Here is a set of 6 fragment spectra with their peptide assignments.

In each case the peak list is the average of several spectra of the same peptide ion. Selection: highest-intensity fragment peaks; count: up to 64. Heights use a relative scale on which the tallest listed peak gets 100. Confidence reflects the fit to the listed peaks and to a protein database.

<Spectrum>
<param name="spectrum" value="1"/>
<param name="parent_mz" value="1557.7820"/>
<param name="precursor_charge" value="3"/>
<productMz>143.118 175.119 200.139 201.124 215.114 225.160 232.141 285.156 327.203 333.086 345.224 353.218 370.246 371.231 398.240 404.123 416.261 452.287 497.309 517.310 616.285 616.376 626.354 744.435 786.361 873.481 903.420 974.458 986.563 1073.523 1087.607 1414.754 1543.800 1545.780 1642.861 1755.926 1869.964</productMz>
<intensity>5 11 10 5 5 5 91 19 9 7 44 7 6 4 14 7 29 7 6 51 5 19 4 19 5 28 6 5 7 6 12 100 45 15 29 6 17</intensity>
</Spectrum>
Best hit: VAVVTGC(cam)DTGLGQGM(ox)ALGLAQAGC(cam)DIVGIN(deam)IVEPTETIEQVTALGR
Assignment confidence: highly likely
Share of listed intensity explained: 80%
Backbone bonds with an ion: 15 of 45
Protein: 2-dehydro-3-deoxy-D-gluconate 5-dehydrogenase (kduD, P37769)
Residues: 12-57
Protein's organism: Escherichia coli
Residues the ladder does not order: V1-T9, G10-L11, G12-I31, P34-E36
Explained peaks:
ion	m/z
y13	1414.754
y2	232.141
y5	517.310
y14	1543.800
y3	345.224
y15	1642.861
y4	416.261
y8	873.481
y7	744.435
y6	616.376
y10	1087.607
y1	175.119
GC(cam)D internal	333.086
b5-H2O	452.287
y9	986.563
AGC(cam)D internal	404.123
b9	903.420
b11	1073.523
y2-NH3	215.114
a2	143.118
VT internal	201.124
AVVT internal	371.231

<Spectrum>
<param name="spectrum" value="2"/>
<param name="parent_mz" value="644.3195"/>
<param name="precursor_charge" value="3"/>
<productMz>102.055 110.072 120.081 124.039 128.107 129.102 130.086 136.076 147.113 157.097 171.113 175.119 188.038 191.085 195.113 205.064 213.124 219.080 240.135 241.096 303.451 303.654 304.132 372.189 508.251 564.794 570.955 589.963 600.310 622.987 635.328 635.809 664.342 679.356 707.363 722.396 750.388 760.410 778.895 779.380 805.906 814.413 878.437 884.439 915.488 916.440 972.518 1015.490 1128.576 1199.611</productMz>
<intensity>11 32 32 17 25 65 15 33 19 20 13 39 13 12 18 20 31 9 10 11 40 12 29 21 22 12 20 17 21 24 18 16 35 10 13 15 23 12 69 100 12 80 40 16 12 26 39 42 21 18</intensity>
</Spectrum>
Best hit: VGM(ox)AGSNVALHVN(deam)NLFDR
Assignment confidence: highly likely
Share of listed intensity explained: 56%
Backbone bonds with an ion: 10 of 17
Protein: Ferrichrome outer membrane transporter/phage receptor (fhuA, P06971)
Residues: 702-719
Protein's organism: Escherichia coli
Residues the ladder does not order: V1-G2, S6-V8, V12-N13, N14-D17
Explained peaks:
ion	m/z
y15^2	814.413
y14^2	778.895
a2	129.102
y8	1015.490
y7	878.437
y1	175.119
y5	664.342
Imm-F	120.081
Imm-H	110.072
b3	304.132
precursor-CH4SO^3	622.987
y13^2	750.388
y8^2	508.251
SNVA internal	372.189
y9	1128.576
y10^2	600.310
b2	157.097
GM(ox) internal	205.064
y10	1199.611
VA internal	171.113
y15-NH3^2	805.906
y9^2	564.794
M(ox)A-CO internal	191.085
b3-CH4SO	240.135
M(ox)A internal	219.080

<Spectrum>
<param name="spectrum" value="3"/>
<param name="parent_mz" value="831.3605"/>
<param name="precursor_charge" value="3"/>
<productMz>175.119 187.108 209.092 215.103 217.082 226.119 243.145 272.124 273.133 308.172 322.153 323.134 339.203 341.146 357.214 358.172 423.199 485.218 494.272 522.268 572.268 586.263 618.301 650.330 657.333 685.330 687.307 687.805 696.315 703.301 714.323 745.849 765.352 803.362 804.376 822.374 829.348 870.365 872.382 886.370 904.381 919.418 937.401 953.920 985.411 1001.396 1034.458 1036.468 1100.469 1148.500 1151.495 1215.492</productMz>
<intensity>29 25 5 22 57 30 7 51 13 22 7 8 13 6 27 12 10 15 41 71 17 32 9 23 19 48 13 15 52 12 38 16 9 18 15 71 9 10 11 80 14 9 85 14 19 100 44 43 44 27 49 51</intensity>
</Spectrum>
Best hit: VDGLHYFSDN(deam)KDVDGDQTYM(ox)R
Assignment confidence: almost certain
Share of listed intensity explained: 77%
Backbone bonds with an ion: 15 of 20
Protein: Outer membrane porin C (ompC, P06996)
Residues: 38-58
Protein's organism: Escherichia coli
Residues the ladder does not order: V1-D2, L4-H5, F7-D9, N10-K11
Explained peaks:
ion	m/z
y8	1001.396
y8-CH4SO	937.401
y7	886.370
y7-CH4SO	822.374
b5	522.268
y5-H2O	696.315
y10	1215.492
b3	272.124
y10-CH4SO	1151.495
b6	685.330
y9	1100.469
b9	1034.458
y9-CH4SO	1036.468
a5	494.272
y5	714.323
y4	586.263
y1	175.119
a2	187.108
y5-CH4SO	650.330
b2	215.103
GLH internal	308.172
a6	657.333
y3	485.218
b12-H2O^2	687.805
y15^2	904.381
b17^2	953.920
y15-CH4SO^2	872.382
DGLH internal	423.199
y6-CH4SO	765.352
y6	829.348
y2	322.153

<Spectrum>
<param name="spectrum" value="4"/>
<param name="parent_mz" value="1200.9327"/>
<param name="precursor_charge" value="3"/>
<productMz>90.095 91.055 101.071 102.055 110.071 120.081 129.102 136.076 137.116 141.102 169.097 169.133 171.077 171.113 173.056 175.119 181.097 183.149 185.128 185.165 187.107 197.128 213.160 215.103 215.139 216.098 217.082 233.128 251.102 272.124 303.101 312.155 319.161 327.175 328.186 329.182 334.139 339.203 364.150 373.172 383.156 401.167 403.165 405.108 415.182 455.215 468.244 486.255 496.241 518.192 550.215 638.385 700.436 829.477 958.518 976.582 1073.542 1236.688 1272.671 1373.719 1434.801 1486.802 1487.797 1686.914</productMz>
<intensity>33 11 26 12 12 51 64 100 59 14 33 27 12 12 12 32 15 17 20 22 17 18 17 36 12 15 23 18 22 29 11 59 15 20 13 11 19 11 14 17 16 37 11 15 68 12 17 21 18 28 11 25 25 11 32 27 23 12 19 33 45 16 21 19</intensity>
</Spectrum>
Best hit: VN(deam)GELVDACDLIEN(deam)DAQLSIITAKDEEGLEIIR
Assignment confidence: highly likely
Share of listed intensity explained: 36%
Backbone bonds with an ion: 12 of 32
Protein: Threonine--tRNA ligase (thrS, P0A8M3)
Residues: 40-72
Protein's organism: Escherichia coli
Residues the ladder does not order: V1-N2, L5-L18, S19-I20, A23-K24, G28-I32
Explained peaks:
ion	m/z
N(deam)GEL internal	415.182
b4	401.167
b2	215.103
y12	1373.719
y8	958.518
y1	175.119
b3	272.124
Imm-Q	101.071
y6	700.436
y9	1073.542
y13 iso1	1487.797
y11	1272.671
y15	1686.914
b5-H2O	496.241
a2	187.107
a4	373.172
b4-H2O	383.156
y13	1486.802
DACD internal	405.108
LVD internal	328.186
Imm-E	102.055
y7	829.477
QLS internal	329.182
ACDL internal	403.165

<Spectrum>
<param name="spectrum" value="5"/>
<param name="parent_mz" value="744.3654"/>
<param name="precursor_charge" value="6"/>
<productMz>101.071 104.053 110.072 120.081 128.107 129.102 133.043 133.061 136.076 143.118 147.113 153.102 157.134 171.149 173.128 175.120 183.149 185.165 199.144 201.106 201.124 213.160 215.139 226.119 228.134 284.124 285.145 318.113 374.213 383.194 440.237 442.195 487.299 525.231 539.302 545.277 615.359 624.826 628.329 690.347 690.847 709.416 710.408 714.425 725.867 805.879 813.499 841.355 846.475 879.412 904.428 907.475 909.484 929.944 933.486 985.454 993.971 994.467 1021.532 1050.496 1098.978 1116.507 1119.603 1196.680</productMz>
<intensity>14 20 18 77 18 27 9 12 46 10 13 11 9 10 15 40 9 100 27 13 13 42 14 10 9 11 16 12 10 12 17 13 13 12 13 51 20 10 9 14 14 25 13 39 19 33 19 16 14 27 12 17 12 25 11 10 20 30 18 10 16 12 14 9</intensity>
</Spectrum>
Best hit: VIPTENTTGSAVDVQHELAGLVDQGATFC(cam)AMEVSSHGLVQHR
Assignment confidence: highly likely
Share of listed intensity explained: 51%
Backbone bonds with an ion: 14 of 41
Protein: UDP-N-acetylmuramoyl-L-alanyl-D-glutamate--2,6-diaminopimelate ligase (murE, P22188)
Residues: 152-193
Protein's organism: Escherichia coli
Residues the ladder does not order: V1-I2, P3-Q24, G25-A26, V33-S35, G37-L38, Q40-H41
Explained peaks:
ion	m/z
a2	185.165
Imm-F	120.081
b2	213.160
y1	175.120
y14^2	805.879
y18^2 iso1	994.467
y15^2	879.412
y16^2	929.944
y6	709.416
Imm-M	104.053
y18^2	993.971
y13^2	725.867
Imm-H	110.072
y3	440.237
y12^2 iso1	690.847
y7	846.475
y10	1119.603
y12^2	690.347
Imm-Q	101.071
PTEN internal	442.195
y6 iso1	710.408
y4	539.302
y11^2	624.826
y18-NH3^2	985.454
VQ internal	228.134
Imm-C(cam)	133.043

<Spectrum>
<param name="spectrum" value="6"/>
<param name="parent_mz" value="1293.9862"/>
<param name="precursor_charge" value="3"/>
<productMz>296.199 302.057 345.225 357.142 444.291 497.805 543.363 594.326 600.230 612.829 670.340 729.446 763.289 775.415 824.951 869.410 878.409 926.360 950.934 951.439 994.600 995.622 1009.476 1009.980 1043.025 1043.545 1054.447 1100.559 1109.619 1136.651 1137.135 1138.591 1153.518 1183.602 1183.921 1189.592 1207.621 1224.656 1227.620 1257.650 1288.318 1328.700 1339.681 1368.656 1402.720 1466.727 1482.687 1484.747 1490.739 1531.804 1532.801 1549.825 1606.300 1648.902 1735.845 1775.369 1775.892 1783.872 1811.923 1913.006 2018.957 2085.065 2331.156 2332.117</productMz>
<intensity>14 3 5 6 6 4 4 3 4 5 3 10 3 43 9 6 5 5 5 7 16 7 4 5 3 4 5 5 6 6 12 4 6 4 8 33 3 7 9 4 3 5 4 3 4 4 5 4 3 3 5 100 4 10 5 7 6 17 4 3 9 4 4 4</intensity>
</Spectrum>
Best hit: VTIPGSDNEYYKVTLDTATYVPIDDDHKWVVLGR
Assignment confidence: almost certain
Share of listed intensity explained: 70%
Backbone bonds with an ion: 18 of 33
Protein: Outer membrane protein assembly factor BamA (bamA, P0A940)
Residues: 599-632
Protein's organism: Escherichia coli
Residues the ladder does not order: V1-I3, P4-D7, N8-Y10, Y11-V13, T14-L15, T17-A18, P22-I23, H27-K28, L32-R34
Explained peaks:
ion	m/z
y13	1549.825
y13^2	775.415
y31^3	1189.592
y31^2	1783.872
y8	994.600
b3-H2O	296.199
y6	729.446
y14	1648.902
y14^2	824.951
y10	1224.656
y31-NH3^2	1775.369
y31-NH3^2 iso1	1775.892
y4	444.291
y9	1109.619
PGSD internal	357.142
y19^2	1100.559
y10^2	612.829
y13-NH3	1532.801
y3	345.225
y11	1339.681
y8^2	497.805
y15	1811.923
PGSDNE internal	600.230
y24^2	1402.720
b13	1466.727
y5	543.363
y18	2085.065
b21	2331.156
b7	670.340
y18^2	1043.025
y13-H2O	1531.804
y16	1913.006
y21^2	1207.621
precursor-NH3^3	1288.318

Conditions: Origin (species): Escherichia coli. Fragmentation technique: HCD.